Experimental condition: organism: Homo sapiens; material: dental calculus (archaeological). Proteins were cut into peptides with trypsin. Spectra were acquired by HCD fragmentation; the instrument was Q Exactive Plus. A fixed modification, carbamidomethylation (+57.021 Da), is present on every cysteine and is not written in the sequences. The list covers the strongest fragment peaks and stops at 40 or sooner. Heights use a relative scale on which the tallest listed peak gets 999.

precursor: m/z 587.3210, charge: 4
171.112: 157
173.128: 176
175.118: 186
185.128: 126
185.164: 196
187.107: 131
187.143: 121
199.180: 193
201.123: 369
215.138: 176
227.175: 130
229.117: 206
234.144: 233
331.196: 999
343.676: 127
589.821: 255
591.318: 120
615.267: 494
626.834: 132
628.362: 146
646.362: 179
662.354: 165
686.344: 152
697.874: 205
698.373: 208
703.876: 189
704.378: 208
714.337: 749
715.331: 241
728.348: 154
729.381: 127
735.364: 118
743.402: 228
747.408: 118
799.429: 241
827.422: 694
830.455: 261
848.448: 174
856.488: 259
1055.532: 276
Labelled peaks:
ion	m/z
y2 +SK	234.144
y3 +P	331.196
y8	830.455
y11++ +GYK	589.821
y12++ +I	646.362
y13++ +D	703.876
b5	615.267
b6 +V	714.337
b7 +L	827.422
b9 +LD	1055.532
b12-NH3++	686.344
a2	187.107
a7	799.429
int(IG)	171.112
int(LL-CO)	199.180
int(EV-CO)	201.123
int(LL)	227.175
int(EV)	229.117
y13++ isotope	704.378
Proposed peptide: VDRDEVLLDIGYKTEGVIPSK (fairly confident, 90%)
PTMs: none
Elemental formula: C104H172N26O35
Calculated monoisotopic mass: 2345.2478 Da
Intensity explained: 64%
Bond coverage: 9 of 20
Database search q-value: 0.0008
Precursor neutral mass: 2345.255 Da